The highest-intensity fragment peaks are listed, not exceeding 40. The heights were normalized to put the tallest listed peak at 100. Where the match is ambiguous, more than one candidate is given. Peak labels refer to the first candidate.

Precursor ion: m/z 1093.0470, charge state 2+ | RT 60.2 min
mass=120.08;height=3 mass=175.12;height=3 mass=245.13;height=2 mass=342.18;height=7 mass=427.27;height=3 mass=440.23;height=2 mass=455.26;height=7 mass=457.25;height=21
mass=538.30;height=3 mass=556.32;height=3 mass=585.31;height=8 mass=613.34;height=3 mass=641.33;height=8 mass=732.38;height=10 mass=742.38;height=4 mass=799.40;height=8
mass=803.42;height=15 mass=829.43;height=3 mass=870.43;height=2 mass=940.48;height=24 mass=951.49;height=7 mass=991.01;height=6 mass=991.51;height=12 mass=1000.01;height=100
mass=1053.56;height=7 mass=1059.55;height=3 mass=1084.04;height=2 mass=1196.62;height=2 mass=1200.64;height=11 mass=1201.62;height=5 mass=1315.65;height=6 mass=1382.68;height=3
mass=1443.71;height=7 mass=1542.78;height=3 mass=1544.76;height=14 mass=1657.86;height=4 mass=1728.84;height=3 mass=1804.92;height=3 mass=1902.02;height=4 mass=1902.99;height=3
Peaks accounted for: 1000.01 [y17(2+)] | 940.48 [y8] | 457.25 [y4] | 803.42 [y7] | 1544.76 [y13] | 991.51 [y17-NH3(2+)] | 1200.64 [y10] | 732.38 [y6] | 641.33 [b6] | 585.31 [y5] | 455.26 [internal PPFL] | 342.18 [internal PPF] | 951.49 [y16(2+)] | 1053.56 [y9] | 1443.71 [y12] | 1315.65 [y11] | 991.01 [y17-H2O(2+)] | 1657.86 [y14] | 742.38 [b7] | 1728.84 [b15] | 1804.92 [y15] | 829.43 [y14(2+)] | 1382.68 [b12] | 613.34 [a6] | 120.08 [imm. F] | 556.32 [internal PPFLT] | 175.12 [y1] | 245.13 [internal PF] | 440.23 [y4-NH3] | 1084.04 [parent-H2O(2+)] | 870.43 [b8]
Top hit: GEPPFLTQDFIHAFQPNAR
Confidence: 0.99
Mods: none | Elemental formula: C101H145N27O28 | Intensity explained: 90% | Source protein: Carbohydrate sulfotransferase 15 (CHST15, Q7LFX5) | Species: Homo sapiens | Order not fixed by the main ion series: G1-E2, P16-A18

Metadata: Derived from Homo sapiens. Peptide fragmentation: HCD.